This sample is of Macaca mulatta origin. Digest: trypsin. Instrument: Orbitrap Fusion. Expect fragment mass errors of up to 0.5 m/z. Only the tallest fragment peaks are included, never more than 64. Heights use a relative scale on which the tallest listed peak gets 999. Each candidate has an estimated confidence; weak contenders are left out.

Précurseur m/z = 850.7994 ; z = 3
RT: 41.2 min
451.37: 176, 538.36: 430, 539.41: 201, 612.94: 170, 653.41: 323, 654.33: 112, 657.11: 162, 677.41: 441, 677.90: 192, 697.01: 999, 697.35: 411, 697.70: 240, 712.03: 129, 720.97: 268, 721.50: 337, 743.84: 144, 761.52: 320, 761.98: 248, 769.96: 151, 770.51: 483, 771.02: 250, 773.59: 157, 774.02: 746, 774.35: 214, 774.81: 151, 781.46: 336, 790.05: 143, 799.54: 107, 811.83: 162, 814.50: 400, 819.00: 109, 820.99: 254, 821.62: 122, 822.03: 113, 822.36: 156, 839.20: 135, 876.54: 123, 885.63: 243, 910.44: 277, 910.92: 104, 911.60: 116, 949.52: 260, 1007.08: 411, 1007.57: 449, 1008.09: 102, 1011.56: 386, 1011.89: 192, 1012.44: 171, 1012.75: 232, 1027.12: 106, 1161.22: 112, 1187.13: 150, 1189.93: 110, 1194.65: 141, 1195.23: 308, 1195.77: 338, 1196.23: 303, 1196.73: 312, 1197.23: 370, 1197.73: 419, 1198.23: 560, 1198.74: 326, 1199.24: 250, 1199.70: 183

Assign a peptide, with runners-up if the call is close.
{"(+304.21)-K(+304.21)TGNSQESVTEQDSK(+304.21)": "99%"}

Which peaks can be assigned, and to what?
451.37 y1; 538.36 y2; 539.41 y2 isotope; 612.94 b6(2+); 653.41 y3; 654.33 y3 isotope; 677.41 b7(2+); 712.03 b8-H2O(2+); 720.97 b8(2+); 770.51 b9(2+); 781.46 y4; 820.99 b10(2+); 876.54 b11-H2O(2+); 885.63 b11(2+); 910.44 y5; 949.52 b12(2+); 1007.08 b13(2+); 1011.56 y6; 1197.73 y8

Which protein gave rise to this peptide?
IGKC*02 (IGKC, A0AA48P8U3), residues 47 to 61 (not unique: other genes encoding it, 1).